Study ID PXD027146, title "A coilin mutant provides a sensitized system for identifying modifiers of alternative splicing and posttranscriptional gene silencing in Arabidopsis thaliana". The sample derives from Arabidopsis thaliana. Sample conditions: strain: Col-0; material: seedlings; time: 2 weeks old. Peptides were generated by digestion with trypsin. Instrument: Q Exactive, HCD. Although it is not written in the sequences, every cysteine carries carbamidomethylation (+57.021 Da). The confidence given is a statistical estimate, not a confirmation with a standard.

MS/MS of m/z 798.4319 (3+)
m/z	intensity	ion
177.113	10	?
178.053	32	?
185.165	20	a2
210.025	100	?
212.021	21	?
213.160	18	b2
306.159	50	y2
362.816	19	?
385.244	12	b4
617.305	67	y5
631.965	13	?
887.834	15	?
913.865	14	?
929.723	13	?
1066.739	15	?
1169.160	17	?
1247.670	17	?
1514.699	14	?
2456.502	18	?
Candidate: VLATLYEKDLQFELIPVDMR
Confidence: high
Monoisotopic mass: 2392.2712 Da
Precursor mass error: +1.1 ppm
Matched intensity: 34%
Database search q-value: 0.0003
Neutral mass: 2392.274 Da
Stretches of unproven order: V1-L2, A3-T4, L5-I15, P16-D18, M19-R20